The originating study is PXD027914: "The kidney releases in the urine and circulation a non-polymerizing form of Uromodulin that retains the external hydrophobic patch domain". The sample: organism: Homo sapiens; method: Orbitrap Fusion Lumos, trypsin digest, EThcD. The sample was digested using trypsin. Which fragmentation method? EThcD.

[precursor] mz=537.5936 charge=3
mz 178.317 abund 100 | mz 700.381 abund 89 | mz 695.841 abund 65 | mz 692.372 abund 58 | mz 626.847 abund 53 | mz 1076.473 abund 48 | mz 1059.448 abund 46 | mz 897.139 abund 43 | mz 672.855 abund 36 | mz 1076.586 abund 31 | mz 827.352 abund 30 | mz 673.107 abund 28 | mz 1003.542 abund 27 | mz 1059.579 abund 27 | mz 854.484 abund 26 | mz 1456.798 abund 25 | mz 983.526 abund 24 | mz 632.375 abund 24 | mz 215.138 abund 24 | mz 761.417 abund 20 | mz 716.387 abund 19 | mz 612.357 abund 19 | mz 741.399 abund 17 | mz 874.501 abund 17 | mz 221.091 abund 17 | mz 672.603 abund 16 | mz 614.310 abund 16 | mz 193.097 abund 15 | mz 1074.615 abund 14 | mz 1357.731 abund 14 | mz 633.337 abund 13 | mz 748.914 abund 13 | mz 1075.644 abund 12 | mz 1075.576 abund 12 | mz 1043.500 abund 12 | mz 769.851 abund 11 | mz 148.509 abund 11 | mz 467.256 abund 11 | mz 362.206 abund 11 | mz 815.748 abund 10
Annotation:
614.310	y11++
695.841	y12++ +Y
221.091	b2 +GY
1043.500	c9
193.097	a2
Best candidate: GYYDLATLEAMHAR, possible, 60%